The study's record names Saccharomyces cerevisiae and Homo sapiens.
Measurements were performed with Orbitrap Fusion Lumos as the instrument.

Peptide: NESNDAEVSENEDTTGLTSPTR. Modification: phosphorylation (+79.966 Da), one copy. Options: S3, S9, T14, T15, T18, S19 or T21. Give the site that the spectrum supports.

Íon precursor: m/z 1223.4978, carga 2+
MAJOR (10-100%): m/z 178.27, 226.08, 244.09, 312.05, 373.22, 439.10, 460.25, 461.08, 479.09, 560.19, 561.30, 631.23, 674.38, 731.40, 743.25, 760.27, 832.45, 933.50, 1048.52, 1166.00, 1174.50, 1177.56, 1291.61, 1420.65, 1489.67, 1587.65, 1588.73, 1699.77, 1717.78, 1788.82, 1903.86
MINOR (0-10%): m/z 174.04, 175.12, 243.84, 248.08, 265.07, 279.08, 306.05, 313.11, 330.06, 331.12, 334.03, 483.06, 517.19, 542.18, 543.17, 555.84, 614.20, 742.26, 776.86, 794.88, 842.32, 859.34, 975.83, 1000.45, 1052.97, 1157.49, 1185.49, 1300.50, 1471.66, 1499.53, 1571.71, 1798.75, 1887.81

Looking at y9 at 933.50, y10 at 1048.52 and y12 at 1291.61, the match is with S9, not with T14. Modification at S9 explains b5 at 560.19, b7 at 760.27 and y14 at 1587.65; modification at S3 does not. The ions y9 at 933.50, y10 at 1048.52 and y12 at 1291.61 fit S9 and not T15. The modification is located at S9, i.e. NESNDAEVS(+79.97)ENEDTTGLTSPTR.

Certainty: confident, 99%
Fragment matches:
ion	m/z
y1	175.12
b2-H2O	226.08
b2	244.09
b3-H2O	313.11
b3	331.12
y3	373.22
y4	460.25
b5-H2O	542.18
b5-NH3	543.17
b5	560.19
y5	561.30
b6-NH3	614.20
b6	631.23
y6	674.38
y7	731.40
b7-H2O	742.26
b7-NH3	743.25
b7	760.27
y15-H3PO4++	794.88
y8	832.45
b8-NH3	842.32
b8	859.34
y9	933.50
y10	1048.52
y20-H3PO4++	1052.97
precursor-H3PO4++	1174.50
y11	1177.56
y12	1291.61
b12-H3PO4	1300.50
y13	1420.65
y14-H3PO4	1489.67
y14	1587.65
y15-H3PO4	1588.73
y16-H3PO4	1717.78
y17-H3PO4	1788.82
y16-NH3	1798.75
y18-H3PO4	1903.86